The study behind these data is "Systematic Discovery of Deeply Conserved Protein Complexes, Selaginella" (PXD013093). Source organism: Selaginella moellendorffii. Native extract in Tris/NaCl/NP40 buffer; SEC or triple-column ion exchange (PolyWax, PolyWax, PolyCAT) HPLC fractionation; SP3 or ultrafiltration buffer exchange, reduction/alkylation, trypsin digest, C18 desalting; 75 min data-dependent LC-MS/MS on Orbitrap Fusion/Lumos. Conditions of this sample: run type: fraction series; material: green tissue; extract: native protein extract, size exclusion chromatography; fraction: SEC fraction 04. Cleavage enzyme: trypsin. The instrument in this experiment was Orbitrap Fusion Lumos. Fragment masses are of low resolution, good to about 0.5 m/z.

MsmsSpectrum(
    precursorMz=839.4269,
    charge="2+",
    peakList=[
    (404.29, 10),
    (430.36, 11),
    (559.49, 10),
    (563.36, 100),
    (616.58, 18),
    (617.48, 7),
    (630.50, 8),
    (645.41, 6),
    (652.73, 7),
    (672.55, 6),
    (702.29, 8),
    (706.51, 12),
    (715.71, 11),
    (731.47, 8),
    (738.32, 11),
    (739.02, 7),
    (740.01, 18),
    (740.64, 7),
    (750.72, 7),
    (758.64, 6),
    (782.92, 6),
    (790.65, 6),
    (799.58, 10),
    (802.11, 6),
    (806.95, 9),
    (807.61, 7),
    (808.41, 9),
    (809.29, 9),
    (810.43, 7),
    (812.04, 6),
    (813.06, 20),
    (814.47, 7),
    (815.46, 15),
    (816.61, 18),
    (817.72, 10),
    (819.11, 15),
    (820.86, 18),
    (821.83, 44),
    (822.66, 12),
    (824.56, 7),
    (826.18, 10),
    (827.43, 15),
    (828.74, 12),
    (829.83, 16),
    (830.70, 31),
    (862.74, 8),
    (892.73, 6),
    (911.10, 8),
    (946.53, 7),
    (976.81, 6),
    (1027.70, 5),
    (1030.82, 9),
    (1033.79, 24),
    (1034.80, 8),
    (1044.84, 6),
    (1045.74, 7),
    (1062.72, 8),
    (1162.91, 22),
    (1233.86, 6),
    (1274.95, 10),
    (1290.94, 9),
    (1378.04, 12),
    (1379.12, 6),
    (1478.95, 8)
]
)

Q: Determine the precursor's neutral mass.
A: It comes to 1676.839 Da, via (m/z − 1.00728) × 2.

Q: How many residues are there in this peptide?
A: Peptide length = 17 residues.

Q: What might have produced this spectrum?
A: AQTSGAEGNFVGEGLIK [high]

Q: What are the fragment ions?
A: 430.36 = y4, 559.49 = y5, 616.58 = y6, 645.41 = b7, 702.29 = b8, 715.71 = y7, 740.01 = y15++, 799.58 = b9-NH3, 816.61 = b9, 817.72 = b9 13C, 830.70 = parent-H2O++, 862.74 = y8, 946.53 = b10-NH3, 976.81 = y9, 1033.79 = y10, 1044.84 = b11-H2O, 1045.74 = b11-NH3, 1062.72 = b11, 1162.91 = y11, 1233.86 = y12, 1290.94 = y13, 1378.04 = y14, 1379.12 = y14 13C, 1478.95 = y15